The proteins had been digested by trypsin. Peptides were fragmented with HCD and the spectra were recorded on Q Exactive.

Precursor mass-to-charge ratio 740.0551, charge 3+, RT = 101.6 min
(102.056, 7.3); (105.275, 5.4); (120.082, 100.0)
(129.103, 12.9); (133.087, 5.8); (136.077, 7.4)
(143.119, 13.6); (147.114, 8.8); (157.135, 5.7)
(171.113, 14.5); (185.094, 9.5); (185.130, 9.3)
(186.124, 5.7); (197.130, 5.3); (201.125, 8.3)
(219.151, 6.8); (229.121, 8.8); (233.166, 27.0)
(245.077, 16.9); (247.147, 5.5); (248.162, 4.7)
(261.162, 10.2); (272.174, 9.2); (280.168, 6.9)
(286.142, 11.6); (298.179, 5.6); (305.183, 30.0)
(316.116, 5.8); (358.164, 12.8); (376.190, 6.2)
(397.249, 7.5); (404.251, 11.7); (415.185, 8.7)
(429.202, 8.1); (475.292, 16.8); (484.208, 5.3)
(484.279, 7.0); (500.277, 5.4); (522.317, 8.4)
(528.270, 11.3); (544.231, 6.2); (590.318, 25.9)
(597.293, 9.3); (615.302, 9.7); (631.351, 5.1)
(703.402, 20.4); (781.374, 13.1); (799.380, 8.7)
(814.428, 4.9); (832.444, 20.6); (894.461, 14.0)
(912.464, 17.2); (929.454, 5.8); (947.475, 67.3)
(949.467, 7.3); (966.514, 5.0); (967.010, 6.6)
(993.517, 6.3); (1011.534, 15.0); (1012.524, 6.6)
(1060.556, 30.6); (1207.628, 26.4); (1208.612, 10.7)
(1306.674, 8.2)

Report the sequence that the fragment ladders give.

The precursor's neutral mass is 2217.143 Da, given m/z 740.0551 and charge 3+.

y-ion ladder, read starting at the C-terminus, from H2O plus a proton (19.018):
y1 147.114: +128.096 = K
y2 248.162: +101.048 = T
y3 305.183: +57.021 = G
y4 404.251: +99.068 = V
y5 475.292: +71.041 = A
y6 590.318: +115.026 = D
y7 703.402: +113.084 = L/I
y8 832.444: +129.042 = E
y9 947.475: +115.031 = D
y10 1060.556: +113.081 = L/I
y11 1207.628: +147.072 = F
The last y ion falls 1010.52 short of MH+, which corresponds to a gap of unknown composition

b series, read from the N-terminus, beginning at a proton (1.007):
b2 171.113: +170.106 = possibly A + V, or G + L/I
b3 286.142: +115.029 = D
b4 415.185: +129.043 = E
b5 528.270: +113.085 = L/I
b6 615.302: +87.032 = S
b8 799.380: +184.078 = possibly P + S
b9 912.464: +113.084 = L/I
b10 1011.534: +99.070 = V

The steps fix [170.106 Da]DELS[184.078 Da]LVFLDELDAVGTK, where a mass stands for residues that they leave open. Leu and Ile weigh the same, so both are written L.

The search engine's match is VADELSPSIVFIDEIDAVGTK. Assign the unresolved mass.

The gap of 170.106 is VA, calculated 170.106.
The gap of 184.078 is PS, calculated 184.085.
Calculated mass 2217.142 Da; observed 2217.143 Da.

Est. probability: 0.99
Marked peaks: 102.056 immonium E, 120.082 immonium F, 129.103 y1-H2O+, 143.119 a2+, 147.114 y1+, 171.113 b2+, 185.094 internal-SP, 201.125 internal-LS, 219.151 internal-VF-CO, 229.121 internal-ID, 233.166 internal-FI-CO, 245.077 internal-DE, 247.147 internal-VF, 248.162 y2+, 261.162 internal-FI, 280.168 internal-LSP-H2O, 286.142 b3+, 298.179 internal-LSP, 305.183 y3+, 316.116 internal-ADE, 358.164 internal-DEL, 376.190 internal-FID, 397.249 internal-PSIV, 404.251 y4+, 415.185 b4+, 429.202 internal-ADEL, 475.292 y5+, 500.277 a5+, 528.270 b5+, 590.318 y6+, 597.293 b6-H2O+, 615.302 b6+, 703.402 y7+, 781.374 b8-H2O+, 799.380 b8+, 814.428 y8-H2O+, 832.444 y8+, 894.461 b9-H2O+, 912.464 b9+, 929.454 y9-H2O+, 947.475 y9+, 967.010 y18++, 993.517 b10-H2O+, 1011.534 b10+, 1060.556 y10+, 1207.628 y11+